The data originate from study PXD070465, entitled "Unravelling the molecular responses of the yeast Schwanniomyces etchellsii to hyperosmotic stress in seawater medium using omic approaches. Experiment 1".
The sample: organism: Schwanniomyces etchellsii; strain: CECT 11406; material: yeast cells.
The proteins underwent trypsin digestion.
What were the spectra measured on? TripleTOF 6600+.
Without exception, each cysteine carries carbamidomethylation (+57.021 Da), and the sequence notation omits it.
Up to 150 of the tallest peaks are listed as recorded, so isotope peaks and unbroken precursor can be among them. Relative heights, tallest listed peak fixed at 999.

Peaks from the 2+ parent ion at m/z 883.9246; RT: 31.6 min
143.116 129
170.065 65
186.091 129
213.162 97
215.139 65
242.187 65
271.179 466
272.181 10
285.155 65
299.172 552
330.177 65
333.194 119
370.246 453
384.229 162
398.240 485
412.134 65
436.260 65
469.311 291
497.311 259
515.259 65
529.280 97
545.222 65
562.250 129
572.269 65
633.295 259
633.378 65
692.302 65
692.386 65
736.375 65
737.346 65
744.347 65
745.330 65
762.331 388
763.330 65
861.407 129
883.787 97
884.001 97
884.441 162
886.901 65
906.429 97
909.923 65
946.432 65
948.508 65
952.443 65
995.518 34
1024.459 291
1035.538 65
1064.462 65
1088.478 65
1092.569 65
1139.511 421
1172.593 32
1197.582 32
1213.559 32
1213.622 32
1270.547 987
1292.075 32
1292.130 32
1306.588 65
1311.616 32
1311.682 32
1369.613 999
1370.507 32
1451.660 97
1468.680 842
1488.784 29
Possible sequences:
* GAGIVVMDYVEANDWK (confidence 99%)
Modified residues: none | Molecular formula: C79H119N19O25S | Theoretical neutral mass: 1765.8345 Da | Precursor error: +0.1 ppm | Bond coverage: 10 of 15 | Order not fixed by the main ion series: G1-G3, A12-D14, W15-K16
Ion assignments:
333.194	y2
633.295	y5
762.331	y6
861.407	y7
1024.459	y8
1139.511	y9
1270.547	y10
1369.613	y11
1468.680	y12
186.091	b3
299.172	b4
398.240	b5
497.311	b6
906.429	b9
744.347	y6-H2O
745.330	y6-NH3
1451.660	y12-NH3
271.179	a4
370.246	a5
469.311	a6
213.162	int(IV)
272.181	a4 13C
763.330	y6 13C